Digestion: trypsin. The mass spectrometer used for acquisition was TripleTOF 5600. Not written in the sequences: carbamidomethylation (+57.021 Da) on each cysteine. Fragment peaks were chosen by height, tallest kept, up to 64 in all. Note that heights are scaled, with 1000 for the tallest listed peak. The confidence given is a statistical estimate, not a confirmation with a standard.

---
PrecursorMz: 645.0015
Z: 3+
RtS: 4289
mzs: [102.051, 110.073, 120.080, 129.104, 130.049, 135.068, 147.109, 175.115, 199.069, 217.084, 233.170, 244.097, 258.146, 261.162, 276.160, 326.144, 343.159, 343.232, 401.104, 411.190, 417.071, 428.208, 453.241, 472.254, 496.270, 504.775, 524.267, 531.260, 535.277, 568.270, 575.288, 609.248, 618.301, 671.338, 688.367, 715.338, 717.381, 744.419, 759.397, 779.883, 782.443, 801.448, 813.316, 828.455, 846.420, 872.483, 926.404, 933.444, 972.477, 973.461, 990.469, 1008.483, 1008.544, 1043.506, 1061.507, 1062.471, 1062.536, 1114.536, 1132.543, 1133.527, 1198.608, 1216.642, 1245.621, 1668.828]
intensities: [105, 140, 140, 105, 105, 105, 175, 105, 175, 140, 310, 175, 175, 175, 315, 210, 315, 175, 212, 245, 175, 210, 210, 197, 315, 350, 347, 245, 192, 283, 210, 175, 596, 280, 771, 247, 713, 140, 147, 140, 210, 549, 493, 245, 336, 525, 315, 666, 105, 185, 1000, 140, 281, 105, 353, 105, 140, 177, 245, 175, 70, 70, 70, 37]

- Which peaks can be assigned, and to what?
  276.16 -> y2 +EK, 618.30 -> y5 +NEV, 717.38 -> y6 +V, 846.42 -> y7 +E, 933.44 -> y8 +S, 990.47 -> y9 +G, 1061.51 -> y10 +A, 531.26 -> y10++, 1132.54 -> y11 +A, 1245.62 -> y12 +I, 261.16 -> b2 +FL, 575.29 -> b5 +QGE, 688.37 -> b6 +I, 801.45 -> b7 +I, 872.48 -> b8 +A, 1216.64 -> b12, 258.15 -> y2-H2O, 972.48 -> y9-H2O, 973.46 -> y9-NH3, 1043.51 -> y10-H2O, 1114.54 -> y11-H2O, 671.34 -> b6-NH3, 1198.61 -> b12-H2O, 217.08 -> internal SE, 343.16 -> internal EVN, 120.08 -> Imm-F

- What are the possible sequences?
  FLQGEIIAAGSEVNEVEK (99%)

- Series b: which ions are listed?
  b2, b5, b6, b7, b8 and b12.